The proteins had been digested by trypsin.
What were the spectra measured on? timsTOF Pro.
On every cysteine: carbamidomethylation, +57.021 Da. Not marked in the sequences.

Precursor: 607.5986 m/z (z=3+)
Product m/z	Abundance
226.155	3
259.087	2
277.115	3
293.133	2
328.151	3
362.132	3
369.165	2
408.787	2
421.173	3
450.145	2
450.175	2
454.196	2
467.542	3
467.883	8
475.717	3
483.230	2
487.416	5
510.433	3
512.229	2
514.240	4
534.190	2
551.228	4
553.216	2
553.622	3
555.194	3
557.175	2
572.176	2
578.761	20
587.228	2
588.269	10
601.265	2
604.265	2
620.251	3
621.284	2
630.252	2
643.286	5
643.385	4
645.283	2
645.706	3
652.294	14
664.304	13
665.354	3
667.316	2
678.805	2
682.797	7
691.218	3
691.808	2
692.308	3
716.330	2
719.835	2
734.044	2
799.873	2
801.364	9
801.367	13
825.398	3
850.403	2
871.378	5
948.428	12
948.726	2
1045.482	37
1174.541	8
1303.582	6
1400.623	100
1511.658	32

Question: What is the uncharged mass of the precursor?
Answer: 1819.774 Da, calculated as (m/z − 1.00728) × 3.

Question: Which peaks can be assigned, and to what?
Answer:
b4 421.17
y3 450.18
HITC internal 512.23
y8-H2O^2+ 514.24
y4-NH3 534.19
y4 551.23
y9-H2O^2+ 578.76
y10-H2O^2+ 643.29
y10^2+ 652.29
y5 664.30
y11-H2O^2+ 691.81
y11-NH3^2+ 692.31
y6 801.37
y7 948.43
y8 1045.48
y9 1174.54
y10 1303.58
y11 1400.62
y12-H2O 1511.66

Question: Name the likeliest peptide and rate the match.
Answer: SGFEPEEPFHITCDR
Posterior probability: 99%

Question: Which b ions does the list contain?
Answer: b4.

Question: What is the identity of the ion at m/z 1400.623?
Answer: m/z 1400.623 is assigned as y11, that is, the last 11 residues (PEEPFHITCDR), charge 1+.

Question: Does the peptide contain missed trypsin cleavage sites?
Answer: No site was missed.